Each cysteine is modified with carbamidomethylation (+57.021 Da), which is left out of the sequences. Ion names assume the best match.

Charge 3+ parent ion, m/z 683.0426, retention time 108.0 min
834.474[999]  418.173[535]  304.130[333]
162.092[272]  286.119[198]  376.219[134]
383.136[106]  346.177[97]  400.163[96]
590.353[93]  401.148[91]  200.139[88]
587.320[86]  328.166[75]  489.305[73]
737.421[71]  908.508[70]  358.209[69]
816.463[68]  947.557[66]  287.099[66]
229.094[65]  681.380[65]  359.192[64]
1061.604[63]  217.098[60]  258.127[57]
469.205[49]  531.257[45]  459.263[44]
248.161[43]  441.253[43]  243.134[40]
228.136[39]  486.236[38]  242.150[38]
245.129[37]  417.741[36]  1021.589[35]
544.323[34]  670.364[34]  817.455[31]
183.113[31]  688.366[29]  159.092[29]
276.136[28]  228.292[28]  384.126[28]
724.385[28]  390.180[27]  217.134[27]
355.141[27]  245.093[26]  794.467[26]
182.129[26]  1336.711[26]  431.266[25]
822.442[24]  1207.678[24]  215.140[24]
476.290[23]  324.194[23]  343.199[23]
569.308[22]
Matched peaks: 544.32 y5, 681.38 y6 +H, 794.47 y7 +I, 908.51 y8 +N, 1021.59 y9 +I, 1207.68 y10 +W, 1336.71 y11 +E, 228.14 b2 +QV, 724.39 y12-NH3++, 324.19 b3-NH3, 822.44 b7-H2O, 200.14 a2, 159.09 immonium W
Rank 1: QVLEIQEWINIHNALAR
Match confidence: 0.90
Competing matches: none in contention
Elemental formula: C92H147N27O26
Calculated mass: 2046.1011 Da
Bond coverage: 8 of 16
Observed mass: 2046.106 Da
Order not fixed by the main ion series: Q1-V2, L3-Q6, N13-R17

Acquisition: The sample material stems from Bombyx mori. Digestion protease: trypsin. MS/MS on Orbitrap Exploris 480, fragmentation by HCD.